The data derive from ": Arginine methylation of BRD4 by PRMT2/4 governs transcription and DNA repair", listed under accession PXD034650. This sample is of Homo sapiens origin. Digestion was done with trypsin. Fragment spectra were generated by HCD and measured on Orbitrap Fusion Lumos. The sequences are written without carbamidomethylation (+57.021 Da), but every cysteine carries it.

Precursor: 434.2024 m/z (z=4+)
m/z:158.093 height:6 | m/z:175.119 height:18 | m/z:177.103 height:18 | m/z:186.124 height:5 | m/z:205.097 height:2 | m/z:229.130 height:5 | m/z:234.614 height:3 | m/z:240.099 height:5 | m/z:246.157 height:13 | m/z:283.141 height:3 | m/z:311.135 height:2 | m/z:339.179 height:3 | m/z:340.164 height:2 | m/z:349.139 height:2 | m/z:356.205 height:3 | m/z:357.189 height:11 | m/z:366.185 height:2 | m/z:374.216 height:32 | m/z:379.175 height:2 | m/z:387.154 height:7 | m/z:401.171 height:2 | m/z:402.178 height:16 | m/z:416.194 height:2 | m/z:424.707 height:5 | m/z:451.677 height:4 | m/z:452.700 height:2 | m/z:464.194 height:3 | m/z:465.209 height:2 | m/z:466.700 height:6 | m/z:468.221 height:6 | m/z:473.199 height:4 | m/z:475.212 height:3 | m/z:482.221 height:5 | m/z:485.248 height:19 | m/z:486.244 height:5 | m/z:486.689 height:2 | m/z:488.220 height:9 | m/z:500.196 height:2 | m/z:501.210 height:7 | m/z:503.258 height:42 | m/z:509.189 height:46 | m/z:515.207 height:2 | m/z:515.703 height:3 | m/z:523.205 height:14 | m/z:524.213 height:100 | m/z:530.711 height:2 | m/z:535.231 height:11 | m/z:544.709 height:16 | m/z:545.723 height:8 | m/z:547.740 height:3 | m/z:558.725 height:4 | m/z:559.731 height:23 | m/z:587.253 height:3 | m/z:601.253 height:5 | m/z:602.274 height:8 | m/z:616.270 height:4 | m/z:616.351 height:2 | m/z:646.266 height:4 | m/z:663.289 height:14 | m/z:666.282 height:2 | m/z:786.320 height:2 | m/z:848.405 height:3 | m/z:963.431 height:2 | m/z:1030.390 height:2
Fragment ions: 175.119 y1; 246.157 y2; 374.216 y3; 503.258 y4; 402.178 b6++; 466.700 b7++; 524.213 b8++; 559.731 b9++; 616.270 b10++; 158.093 y1-NH3; 229.130 y2-NH3; 356.205 y3-H2O; 357.189 y3-NH3; 485.248 y4-H2O; 786.320 b6-NH3; 1030.390 b8-NH3; 515.207 b8-H2O++; 515.703 b8-NH3++
Possible sequences: {"(+27.99)-MRSREDEDALEQAR": "45%", "MRS(+27.99)REDEDALEQAR": "35%"}
The doubt is over which residue is modified.
Protein: Bromodomain-containing protein 4 (BRD4, O60885)
Protein positions: 1260-1273